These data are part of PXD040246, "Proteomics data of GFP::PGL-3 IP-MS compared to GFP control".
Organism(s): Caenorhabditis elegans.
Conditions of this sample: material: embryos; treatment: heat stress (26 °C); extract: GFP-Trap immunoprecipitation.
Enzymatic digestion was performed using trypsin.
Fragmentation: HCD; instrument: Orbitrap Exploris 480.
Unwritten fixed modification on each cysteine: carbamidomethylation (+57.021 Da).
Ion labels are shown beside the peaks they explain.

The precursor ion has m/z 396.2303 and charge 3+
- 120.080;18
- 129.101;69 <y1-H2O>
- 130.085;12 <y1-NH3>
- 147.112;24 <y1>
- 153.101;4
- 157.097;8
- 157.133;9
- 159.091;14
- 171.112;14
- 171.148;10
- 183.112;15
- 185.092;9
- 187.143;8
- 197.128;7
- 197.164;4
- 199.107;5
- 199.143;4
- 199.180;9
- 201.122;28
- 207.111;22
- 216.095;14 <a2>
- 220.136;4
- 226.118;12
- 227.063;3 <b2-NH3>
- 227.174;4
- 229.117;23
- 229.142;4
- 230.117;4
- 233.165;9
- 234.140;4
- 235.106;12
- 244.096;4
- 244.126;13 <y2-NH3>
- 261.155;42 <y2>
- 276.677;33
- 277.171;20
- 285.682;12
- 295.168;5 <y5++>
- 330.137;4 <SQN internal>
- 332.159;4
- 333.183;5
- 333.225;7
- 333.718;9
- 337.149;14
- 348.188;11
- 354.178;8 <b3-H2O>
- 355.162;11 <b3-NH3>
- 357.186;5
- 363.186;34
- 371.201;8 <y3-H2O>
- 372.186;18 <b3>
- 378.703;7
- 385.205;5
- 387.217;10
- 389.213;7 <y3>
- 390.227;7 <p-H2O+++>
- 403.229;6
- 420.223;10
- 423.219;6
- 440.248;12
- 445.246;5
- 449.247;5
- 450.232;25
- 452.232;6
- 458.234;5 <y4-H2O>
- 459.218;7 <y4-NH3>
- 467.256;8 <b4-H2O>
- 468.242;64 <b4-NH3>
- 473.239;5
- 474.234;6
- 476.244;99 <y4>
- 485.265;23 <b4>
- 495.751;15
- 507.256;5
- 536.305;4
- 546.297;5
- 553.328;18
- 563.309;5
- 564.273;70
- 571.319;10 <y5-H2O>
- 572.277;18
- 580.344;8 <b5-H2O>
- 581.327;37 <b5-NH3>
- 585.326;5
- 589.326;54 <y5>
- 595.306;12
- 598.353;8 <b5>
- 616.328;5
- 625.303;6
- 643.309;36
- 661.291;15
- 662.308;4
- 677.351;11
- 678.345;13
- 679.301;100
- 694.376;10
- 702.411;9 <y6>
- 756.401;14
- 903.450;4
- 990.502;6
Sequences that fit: {"QDKLILSQNK": "99%"}
Modified residues: none
Theoretical neutral mass: 1185.6717 Da
Mass error: -2.2 ppm
Explained intensity: 39%
Bonds covered: 7 of 9
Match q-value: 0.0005
Organism: Caenorhabditis elegans
Observed mass: 1185.669 Da
Order taken from the database: Q1-K3